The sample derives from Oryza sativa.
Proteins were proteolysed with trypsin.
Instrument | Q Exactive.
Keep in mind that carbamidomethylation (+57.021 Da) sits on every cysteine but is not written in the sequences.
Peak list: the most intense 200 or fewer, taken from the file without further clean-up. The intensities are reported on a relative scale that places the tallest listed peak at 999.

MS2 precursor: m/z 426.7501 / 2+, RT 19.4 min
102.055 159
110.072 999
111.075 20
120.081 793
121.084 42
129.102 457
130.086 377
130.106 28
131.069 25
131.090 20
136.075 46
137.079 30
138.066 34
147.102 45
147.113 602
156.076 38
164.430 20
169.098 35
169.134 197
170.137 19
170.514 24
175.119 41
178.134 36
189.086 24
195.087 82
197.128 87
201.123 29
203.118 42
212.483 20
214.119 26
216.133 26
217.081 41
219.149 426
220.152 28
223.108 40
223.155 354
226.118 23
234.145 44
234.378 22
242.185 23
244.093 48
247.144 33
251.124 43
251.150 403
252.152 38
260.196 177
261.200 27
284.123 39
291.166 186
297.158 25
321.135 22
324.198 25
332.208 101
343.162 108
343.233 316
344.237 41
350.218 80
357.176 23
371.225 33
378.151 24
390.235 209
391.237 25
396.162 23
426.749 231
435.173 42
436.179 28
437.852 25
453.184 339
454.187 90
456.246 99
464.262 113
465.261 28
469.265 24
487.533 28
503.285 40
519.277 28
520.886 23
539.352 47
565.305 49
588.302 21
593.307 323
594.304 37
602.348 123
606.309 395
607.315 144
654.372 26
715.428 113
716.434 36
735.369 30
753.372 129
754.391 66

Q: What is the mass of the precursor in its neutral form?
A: With 1.00728 as the proton mass, (m/z − 1.00728) × 2 = 851.486 Da.

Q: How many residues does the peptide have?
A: 7 amino acid residues.

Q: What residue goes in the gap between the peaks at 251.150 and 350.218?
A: With a residue mass of 99.068, valine (V) matches the gap of 99.068.

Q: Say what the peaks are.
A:
ion	m/z
y1 +K	147.113
y2 +L	260.196
y4 +NE	503.285
y5 +V	602.348
y6 +L	715.428
b2 +HL	251.150
b3 +V	350.218
b4 +N	464.262
b5 +E	593.307
b5^2	297.158
y1-H2O	129.102
y1-NH3	130.086
y2-H2O	242.185
y3-H2O	371.225
b3-H2O	332.208
a2	223.155
a5	565.305
precursor^2	426.749
internal-VN	214.119
internal-NE	244.093
internal-VNE	343.162
internal-NEL	357.176
internal-LVNE	456.246
imm E	102.055
imm H	110.072
imm H+i	111.075
y1-H2O+i	130.106
y1-NH3+i	131.090
b2+i	252.152
y2+i	261.200
b4+i	465.261
y6+i	716.434

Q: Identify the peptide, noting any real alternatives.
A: HLVNELK 0.98

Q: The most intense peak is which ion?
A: m/z 110.072 = imm H; the immonium ion of histidine.

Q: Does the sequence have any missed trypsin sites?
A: Missed sites: 0.

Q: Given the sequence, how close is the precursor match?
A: A theoretical m/z of 426.7505 puts the error at -1.0 ppm.

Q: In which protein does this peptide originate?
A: Nucleotidase-like protein (Os09g0424600, A0A0P0XNA2), residues 121 to 127 (not unique: other genes encoding it, 3).